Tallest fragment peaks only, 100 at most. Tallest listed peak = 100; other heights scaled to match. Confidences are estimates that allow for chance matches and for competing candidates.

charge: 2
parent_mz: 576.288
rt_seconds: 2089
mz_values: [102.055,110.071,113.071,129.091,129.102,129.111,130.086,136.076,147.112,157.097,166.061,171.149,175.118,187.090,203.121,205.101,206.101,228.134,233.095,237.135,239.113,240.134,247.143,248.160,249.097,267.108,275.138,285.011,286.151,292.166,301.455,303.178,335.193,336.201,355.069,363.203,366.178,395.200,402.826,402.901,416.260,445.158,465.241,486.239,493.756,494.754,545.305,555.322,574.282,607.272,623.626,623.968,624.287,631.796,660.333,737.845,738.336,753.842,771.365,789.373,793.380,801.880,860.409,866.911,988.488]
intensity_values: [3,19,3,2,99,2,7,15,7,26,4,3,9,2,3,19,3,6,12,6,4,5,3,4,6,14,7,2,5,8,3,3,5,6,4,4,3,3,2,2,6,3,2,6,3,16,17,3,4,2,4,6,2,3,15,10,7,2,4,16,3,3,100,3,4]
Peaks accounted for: 175.12 y1, 303.18 y2, 416.26 y3, 545.31 y4, 660.33 y5, 789.37 y6, 860.41 y7, 494.75 y8²⁺, 292.17 b2, 363.20 b3, 607.27 b5, 286.15 y2-NH3, 771.37 y6-H2O, 486.24 y8-NH3²⁺, 275.14 b2-NH3, 445.16 AEDE internal, 102.06 immonium E, 136.08 immonium Y
Best match: YKAEDEIQR [firm]
Chemical formula: C49H78N14O18; Bonds covered: 8 of 8

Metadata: organism=Sus scrofa domesticus. The digest was prepared with trypsin. MS instrument: Q Exactive HF | fragmentation: HCD.